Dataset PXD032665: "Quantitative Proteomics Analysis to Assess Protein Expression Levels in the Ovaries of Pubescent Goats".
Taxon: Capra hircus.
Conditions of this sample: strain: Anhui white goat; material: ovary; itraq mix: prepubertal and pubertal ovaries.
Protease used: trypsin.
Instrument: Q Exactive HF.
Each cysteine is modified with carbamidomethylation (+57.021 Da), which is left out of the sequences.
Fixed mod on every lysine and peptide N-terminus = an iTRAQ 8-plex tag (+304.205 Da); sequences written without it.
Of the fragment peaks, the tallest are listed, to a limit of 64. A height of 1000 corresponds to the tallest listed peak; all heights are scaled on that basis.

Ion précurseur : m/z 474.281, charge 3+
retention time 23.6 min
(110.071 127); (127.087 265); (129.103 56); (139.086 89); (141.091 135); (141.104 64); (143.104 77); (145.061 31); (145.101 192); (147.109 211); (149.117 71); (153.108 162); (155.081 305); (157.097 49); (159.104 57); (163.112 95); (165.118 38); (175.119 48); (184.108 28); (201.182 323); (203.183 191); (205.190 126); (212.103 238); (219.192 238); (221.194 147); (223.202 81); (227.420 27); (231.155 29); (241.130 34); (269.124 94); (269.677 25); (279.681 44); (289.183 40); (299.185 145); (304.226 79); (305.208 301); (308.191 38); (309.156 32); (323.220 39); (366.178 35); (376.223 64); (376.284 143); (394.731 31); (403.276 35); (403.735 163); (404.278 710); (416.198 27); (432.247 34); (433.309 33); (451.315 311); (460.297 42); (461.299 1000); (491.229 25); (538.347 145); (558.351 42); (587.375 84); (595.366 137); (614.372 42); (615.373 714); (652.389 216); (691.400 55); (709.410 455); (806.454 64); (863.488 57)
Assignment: VGPGPGGGSK (99%)
Formula: C48[13C]14H105N17[15N]2O18; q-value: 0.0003; Protein: C-type lectin domain family 14 member A (CLEC14A, A0A452DXP6); Measured neutral mass: 1419.821 Da; Order not fixed by the main ion series: none
Labelled peaks:
internal GP-CO 127.087
internal GS 145.061
internal GP 155.081
internal GPG 212.103
internal GPGG 269.124
y2 2+ 269.677
y3-H2O 2+ 289.183
intact tag 305.208
internal GPGP 309.156
internal PGPGG 366.178
a1 376.284
y6-H2O 2+ 394.731
y6 2+ 403.735
b1 404.278
y7 2+ 432.247
a2 433.309
y1 451.315
b2 461.299
y2 538.347
b3 558.351
a4 587.375
y3 595.366
b4 615.373
y4 652.389
y5-H2O 691.400
y5 709.410
y6 806.454
y7 863.488